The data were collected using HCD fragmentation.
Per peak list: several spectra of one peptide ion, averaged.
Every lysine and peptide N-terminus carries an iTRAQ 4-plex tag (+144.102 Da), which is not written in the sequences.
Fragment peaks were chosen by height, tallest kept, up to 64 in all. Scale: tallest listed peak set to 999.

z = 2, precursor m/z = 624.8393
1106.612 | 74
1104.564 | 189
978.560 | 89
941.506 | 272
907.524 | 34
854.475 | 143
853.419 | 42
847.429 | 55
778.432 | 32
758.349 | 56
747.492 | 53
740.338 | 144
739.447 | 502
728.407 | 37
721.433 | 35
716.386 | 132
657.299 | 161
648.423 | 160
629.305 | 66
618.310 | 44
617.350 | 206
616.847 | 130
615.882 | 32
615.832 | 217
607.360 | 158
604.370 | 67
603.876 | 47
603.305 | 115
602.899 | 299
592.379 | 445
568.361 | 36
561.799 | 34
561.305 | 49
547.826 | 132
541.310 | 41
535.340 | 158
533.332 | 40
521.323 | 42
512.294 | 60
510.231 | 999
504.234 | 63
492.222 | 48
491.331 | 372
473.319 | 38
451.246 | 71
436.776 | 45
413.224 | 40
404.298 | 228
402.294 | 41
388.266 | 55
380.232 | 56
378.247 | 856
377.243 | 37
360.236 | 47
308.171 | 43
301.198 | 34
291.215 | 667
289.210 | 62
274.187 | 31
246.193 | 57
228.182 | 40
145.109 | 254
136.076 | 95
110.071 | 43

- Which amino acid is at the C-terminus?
  K (lysine).

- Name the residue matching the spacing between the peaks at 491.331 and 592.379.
  The interval measures 101.048 and matches threonine (T), residue mass 101.048.

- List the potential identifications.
  1. YSDFTLSK	confident

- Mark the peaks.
  291.215 [y1 +K], 378.247 [y2 +S], 491.331 [y3 +L], 592.379 [y4 +T], 739.447 [y5 +F], 854.475 [y6 +D], 941.506 [y7 +S], 308.171 [b1 +Y], 510.231 [b3 +SD], 657.299 [b4 +F], 758.349 [b5 +T], 274.187 [y1-NH3], 360.236 [y2-H2O], 473.319 [y3-H2O], 721.433 [y5-H2O], 492.222 [b3-H2O], 740.338 [b5-H2O], 853.419 [b6-H2O], 629.305 [a4], 615.832 [prec-H2O++], 136.076 [imm Y], 145.109 [whole tag]

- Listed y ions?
  y1, y2, y3, y4, y5, y6 and y7.

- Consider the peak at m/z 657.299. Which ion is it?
  mz=657.299; ion=b4; description=the first 4 residues (YSDF), charge 1+